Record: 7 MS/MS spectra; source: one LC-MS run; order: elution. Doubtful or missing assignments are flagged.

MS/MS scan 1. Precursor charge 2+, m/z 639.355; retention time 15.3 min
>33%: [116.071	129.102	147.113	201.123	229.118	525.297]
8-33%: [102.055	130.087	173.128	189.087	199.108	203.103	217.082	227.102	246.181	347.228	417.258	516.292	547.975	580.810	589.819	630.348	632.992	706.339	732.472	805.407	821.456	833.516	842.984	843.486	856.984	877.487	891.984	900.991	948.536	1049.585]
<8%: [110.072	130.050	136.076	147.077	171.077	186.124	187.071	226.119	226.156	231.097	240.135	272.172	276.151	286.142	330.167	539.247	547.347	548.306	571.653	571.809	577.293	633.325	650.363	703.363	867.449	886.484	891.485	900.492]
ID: VETDTGKTVTVK (99%)
Elemental formula: C54H96N14O21
Monoisotopic mass: 1276.6874 Da
Backbone bonds with an ion: 8 of 11
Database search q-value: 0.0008
Neutral mass: 1276.695 Da
Residues whose order the peaks leave open: T5-K7, T8-V9
Peak identities:
  147.113 y1
  246.181 y2
  347.228 y3
  547.347 y5
  833.516 y8
  417.258 y8^2
  948.536 y9
  1049.585 y10
  525.297 y10^2
  589.819 y11^2
  229.118 b2
  330.167 b3
  129.102 y1-H2O
  130.087 y1-NH3
  516.292 y10-H2O^2
  580.810 y11-H2O^2
  201.123 a2
  630.348 p-H2O^2
  186.124 internal-GK
  189.087 internal-TD-CO
  203.103 internal-ET-CO
  217.082 internal-TD
  231.097 internal-ET
  102.055 Imm-E

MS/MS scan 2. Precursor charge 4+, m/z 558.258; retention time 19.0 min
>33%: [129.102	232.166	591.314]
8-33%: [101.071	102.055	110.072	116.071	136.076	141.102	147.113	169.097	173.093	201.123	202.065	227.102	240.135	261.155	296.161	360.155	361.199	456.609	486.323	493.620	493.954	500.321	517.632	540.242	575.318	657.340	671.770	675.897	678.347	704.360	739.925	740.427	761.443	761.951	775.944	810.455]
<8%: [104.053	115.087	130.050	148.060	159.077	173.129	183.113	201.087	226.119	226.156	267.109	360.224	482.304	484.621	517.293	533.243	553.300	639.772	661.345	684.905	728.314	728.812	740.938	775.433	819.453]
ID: HEM(ox)EEAQERADIAESQVNK (90%)
Elemental formula: C89H144N28O37S
Monoisotopic mass: 2228.9968 Da
Backbone bonds with an ion: 8 of 18
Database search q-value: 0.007
Neutral mass: 2229.003 Da
Residues whose order the peaks leave open: H1-E2, M3-D11, S15-Q16
Peak identities:
  147.113 y1
  261.155 y2
  360.224 y3
  575.318 y5
  704.360 y6
  267.109 b2
  671.770 b11^2
  728.314 b12^2
  129.102 y1-H2O
  101.071 Imm-Q
  102.055 Imm-E
  104.053 Imm-M
  110.072 Imm-H
  728.812 b12^2 iso1

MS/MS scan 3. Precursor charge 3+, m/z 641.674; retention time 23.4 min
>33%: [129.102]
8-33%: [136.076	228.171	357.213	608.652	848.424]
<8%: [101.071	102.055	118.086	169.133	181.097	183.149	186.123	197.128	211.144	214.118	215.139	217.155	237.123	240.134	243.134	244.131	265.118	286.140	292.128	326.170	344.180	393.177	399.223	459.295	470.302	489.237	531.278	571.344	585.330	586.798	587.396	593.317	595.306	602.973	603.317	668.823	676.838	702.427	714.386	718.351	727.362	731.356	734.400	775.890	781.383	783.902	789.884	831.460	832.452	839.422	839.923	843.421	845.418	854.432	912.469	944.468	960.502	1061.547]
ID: VKELTYQTEEDKKNVV (99%)
Elemental formula: C84H139N21O30
Monoisotopic mass: 1921.9997 Da
Backbone bonds with an ion: 13 of 15
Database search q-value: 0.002
Neutral mass: 1922.000 Da
Residues whose order the peaks leave open: E10-D11, K13-N14
Peak identities:
  118.086 y1
  217.155 y2
  459.295 y4
  587.396 y5
  831.460 y7
  960.502 y8
  1061.547 y9
  531.278 y9^2
  595.306 y10^2
  676.838 y11^2
  727.362 y12^2
  783.902 y13^2
  848.424 y14^2
  912.469 y15^2
  608.652 y15^3
  228.171 b2
  357.213 b3
  470.302 b4
  571.344 b5
  734.400 b6
  668.823 b11^2
  586.798 y10-NH3^2
  718.351 y12-H2O^2
  839.422 y14-H2O^2
  839.923 y14-NH3^2
  211.144 b2-NH3
  845.418 b14-NH3^2
  326.170 internal-ELT-H2O
  344.180 internal-ELT
  393.177 internal-TYQ
  101.071 Imm-Q
  102.055 Imm-E
  136.076 Imm-Y

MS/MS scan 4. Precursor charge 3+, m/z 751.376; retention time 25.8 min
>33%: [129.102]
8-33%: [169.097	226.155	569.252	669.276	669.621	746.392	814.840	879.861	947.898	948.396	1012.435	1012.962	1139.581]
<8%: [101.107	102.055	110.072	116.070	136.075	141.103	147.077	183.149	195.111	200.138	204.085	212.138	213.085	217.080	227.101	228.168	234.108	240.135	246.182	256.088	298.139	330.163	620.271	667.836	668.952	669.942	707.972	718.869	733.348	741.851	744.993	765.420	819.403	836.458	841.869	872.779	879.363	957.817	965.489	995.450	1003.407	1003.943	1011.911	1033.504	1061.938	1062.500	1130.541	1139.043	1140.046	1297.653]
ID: KVEEEFPDLSKHNNHMAKV (60%) / something unlisted (40%)
Neutral mass: 2251.106 Da
Peak identities:
  246.182 y2
  819.403 y14^2
  1012.962 y17^2
  1062.500 y18^2
  228.168 b2
  995.450 b17-NH3^2
  101.107 a1
  102.055 Imm-E
  110.072 Imm-H

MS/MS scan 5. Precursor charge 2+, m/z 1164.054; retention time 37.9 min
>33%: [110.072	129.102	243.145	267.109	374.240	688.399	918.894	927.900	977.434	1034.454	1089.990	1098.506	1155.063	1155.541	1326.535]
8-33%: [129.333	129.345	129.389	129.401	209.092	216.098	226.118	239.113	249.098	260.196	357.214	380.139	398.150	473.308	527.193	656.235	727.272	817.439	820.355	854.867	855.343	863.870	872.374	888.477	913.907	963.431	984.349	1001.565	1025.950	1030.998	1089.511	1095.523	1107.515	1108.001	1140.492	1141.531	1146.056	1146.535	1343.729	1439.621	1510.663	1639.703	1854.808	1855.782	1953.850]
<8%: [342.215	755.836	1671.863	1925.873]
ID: HEMEEAQERADIAESQVNKL (99%)
Elemental formula: C95H155N29O37S
Monoisotopic mass: 2326.0859 Da
Backbone bonds with an ion: 16 of 19
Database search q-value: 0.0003
Neutral mass: 2326.093 Da
Residues whose order the peaks leave open: Q7-E8, R9-D11
Peak identities:
  260.196 y2
  374.240 y3
  473.308 y4
  688.399 y6
  817.439 y7
  888.477 y8
  1001.565 y9
  1343.729 y12
  1671.863 y15
  1030.998 y18^2
  1095.523 y19^2
  267.109 b2
  398.150 b3
  527.193 b4
  656.235 b5
  727.272 b6
  1326.535 b11
  1439.621 b12
  1510.663 b13
  755.836 b13^2
  1639.703 b14
  820.355 b14^2
  863.870 b15^2
  1854.808 b16
  927.900 b16^2
  1953.850 b17
  977.434 b17^2
  1034.454 b18^2
  1098.506 b19^2
  357.214 y3-NH3
  249.098 b2-H2O
  380.139 b3-H2O
  854.867 b15-H2O^2
  918.894 b16-H2O^2
  1025.950 b18-NH3^2
  1089.990 b19-NH3^2
  239.113 a2
  1925.873 a17
  1155.541 p-NH3^2
  216.098 internal-SQ
  243.145 internal-NK
  342.215 internal-VNK
  110.072 Imm-H

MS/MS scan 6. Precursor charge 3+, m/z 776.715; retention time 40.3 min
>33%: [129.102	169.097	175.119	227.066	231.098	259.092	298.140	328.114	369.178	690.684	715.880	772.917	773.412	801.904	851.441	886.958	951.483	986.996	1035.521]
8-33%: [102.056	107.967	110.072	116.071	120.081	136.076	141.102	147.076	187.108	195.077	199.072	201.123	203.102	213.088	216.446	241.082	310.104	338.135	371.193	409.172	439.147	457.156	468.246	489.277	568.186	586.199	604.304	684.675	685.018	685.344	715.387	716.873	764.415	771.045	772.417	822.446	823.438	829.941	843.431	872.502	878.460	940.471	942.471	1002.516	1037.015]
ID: EEPAEAVGDWRKNIEDKADR (99%)
Elemental formula: C98H154N30O36
Monoisotopic mass: 2327.1142 Da
Backbone bonds with an ion: 10 of 19
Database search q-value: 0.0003
Source protein: Troponin I (B9VJM2)
Neutral mass: 2327.123 Da
Residues whose order the peaks leave open: G8-D9, W10-E15, K17-D19
Peak identities:
  175.119 y1
  489.277 y4
  604.304 y5
  715.880 y11^2
  801.904 y13^2
  851.441 y14^2
  886.958 y15^2
  951.483 y16^2
  986.996 y17^2
  1035.521 y18^2
  690.684 y18^3
  259.092 b2
  942.471 y8-H2O
  241.082 b2-H2O
  338.135 b3-H2O
  409.172 b4-H2O
  102.056 a1
  231.098 a2
  771.045 p-NH3^3
  298.140 internal-EPA
  369.178 internal-PAEA
  371.193 internal-AEAV
  468.246 internal-PAEAV

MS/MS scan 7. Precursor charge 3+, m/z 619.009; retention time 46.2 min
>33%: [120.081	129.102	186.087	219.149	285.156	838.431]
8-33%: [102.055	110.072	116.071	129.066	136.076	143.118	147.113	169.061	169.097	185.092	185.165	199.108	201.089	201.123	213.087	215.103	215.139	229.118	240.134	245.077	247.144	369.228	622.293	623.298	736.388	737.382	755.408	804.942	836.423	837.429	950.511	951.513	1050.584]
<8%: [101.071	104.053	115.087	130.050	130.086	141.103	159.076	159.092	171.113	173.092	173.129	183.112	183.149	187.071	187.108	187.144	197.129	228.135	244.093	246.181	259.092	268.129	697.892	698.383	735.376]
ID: FVVDADEMYLKGKLVK (90%)
Elemental formula: C86H139N19O24S
Monoisotopic mass: 1853.9961 Da
Backbone bonds with an ion: 5 of 15
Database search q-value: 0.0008
Neutral mass: 1854.005 Da
Residues whose order the peaks leave open: F1-V2, A5-L14
Peak identities:
  147.113 y1
  246.181 y2
  697.892 y12^2
  755.408 y13^2
  804.942 y14^2
  247.144 b2
  129.102 y1-H2O
  130.086 y1-NH3
  219.149 a2
  102.055 Imm-E
  104.053 Imm-M
  120.081 Imm-F
  136.076 Imm-Y

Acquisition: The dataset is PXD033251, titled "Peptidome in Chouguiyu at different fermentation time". The biological source of the sample is Siniperca chuatsi. Fish homogenised in 0.01 M HCl, ethanol precipitation of protein, desalting, lyophilisation, Oasis HLB and MCX cleanup; Easy-nLC 1200 C18 90 min gradient, Q Exactive HF-X positive mode, m/z 350-1500, data-dependent top-20 MS/MS. Conditions of this sample: material: fermented fish (Chouguiyu); treatment: spontaneous fermentation; time: 8 days fermentation; extract: peptide extract (0.01 M HCl, ethanol deproteinised). The peptides under study were measured in the absence of a protease digestion step. The data were collected using HCD fragmentation.